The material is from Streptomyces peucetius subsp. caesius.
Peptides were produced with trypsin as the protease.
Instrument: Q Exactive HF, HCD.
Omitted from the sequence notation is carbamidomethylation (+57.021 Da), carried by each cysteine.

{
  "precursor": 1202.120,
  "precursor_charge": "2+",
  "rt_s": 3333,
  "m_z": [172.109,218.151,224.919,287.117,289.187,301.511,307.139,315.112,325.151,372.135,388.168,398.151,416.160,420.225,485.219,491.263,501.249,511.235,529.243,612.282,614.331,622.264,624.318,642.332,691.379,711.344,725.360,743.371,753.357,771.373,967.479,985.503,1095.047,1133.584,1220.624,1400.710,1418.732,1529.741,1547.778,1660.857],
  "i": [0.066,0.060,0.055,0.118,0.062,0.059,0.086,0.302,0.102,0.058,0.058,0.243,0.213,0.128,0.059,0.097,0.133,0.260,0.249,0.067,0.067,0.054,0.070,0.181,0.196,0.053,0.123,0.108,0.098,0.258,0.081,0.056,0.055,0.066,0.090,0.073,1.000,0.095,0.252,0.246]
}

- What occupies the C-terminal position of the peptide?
  K, lysine.

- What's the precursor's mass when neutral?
  Multiplying (m/z − 1.00728) by 2 gives a neutral mass of 2402.225 Da.

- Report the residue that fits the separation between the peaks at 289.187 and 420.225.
  Peak-to-peak difference 131.038; matches methionine (M), residue mass 131.040.

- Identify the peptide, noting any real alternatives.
  * LTPGCTILEPTSGNTGISLAMAAK - 99%

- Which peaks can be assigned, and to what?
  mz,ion
218.151,y2+
289.187,y3+
315.112,int. PGC
416.160,int. TPGC
420.225,y4+
491.263,y5+
501.249,a5+
511.235,b5-H2O+
529.243,b5+
612.282,b6-H2O+
691.379,y7+
725.360,b7-H2O+
743.371,b7+
967.479,b9-H2O+
985.503,b9+
1095.047,y22++
1133.584,y12+
1220.624,y13+
1400.710,y15-H2O+
1418.732,y15+
1529.741,y16-H2O+
1547.778,y16+
1660.857,y17+